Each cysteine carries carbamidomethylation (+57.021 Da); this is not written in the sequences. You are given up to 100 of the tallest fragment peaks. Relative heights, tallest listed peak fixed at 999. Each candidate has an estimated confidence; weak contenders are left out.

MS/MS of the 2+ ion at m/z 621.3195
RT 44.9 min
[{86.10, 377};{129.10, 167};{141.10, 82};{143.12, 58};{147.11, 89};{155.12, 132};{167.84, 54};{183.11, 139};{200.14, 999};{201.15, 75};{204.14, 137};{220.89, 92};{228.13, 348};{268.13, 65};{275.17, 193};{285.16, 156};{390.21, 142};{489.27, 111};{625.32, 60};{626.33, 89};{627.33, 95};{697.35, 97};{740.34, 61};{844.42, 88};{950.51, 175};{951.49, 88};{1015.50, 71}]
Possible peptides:
* NIGIM(ox)AHVDAGK (0.99)
Formula: C52H88N16O17S
Monoisotopic mass: 1240.6234 Da
Error: +0.8 ppm
Backbone bonds with an ion: 9 of 11
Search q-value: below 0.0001
Source protein: Elongation factor G (fusA, Q04MH7)
Species: Streptococcus pneumoniae
Observed mass: 1240.624 Da
Marked peaks: 147.11 is y1 | 204.14 is y2 | 275.17 is y3 | 390.21 is y4 | 489.27 is y5 | 626.33 is y6 | 844.42 is y8 | 228.13 is b2 | 285.16 is b3 | 129.10 is y1-H2O | 268.13 is b3-NH3 | 200.14 is a2 | 86.10 is L/I immonium

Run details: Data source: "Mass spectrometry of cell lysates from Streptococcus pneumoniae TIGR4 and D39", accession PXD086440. The study's record names Streptococcus pneumoniae TIGR4 and Streptococcus pneumoniae D39. Recorded for this sample: strain: TIGR4; genotype: wild type; material: cell lysate; extract: size-exclusion fractions 4-5, >10 kDa, SDS-PAGE band. Protease: trypsin. Tandem mass spectra were obtained on Q Exactive HF.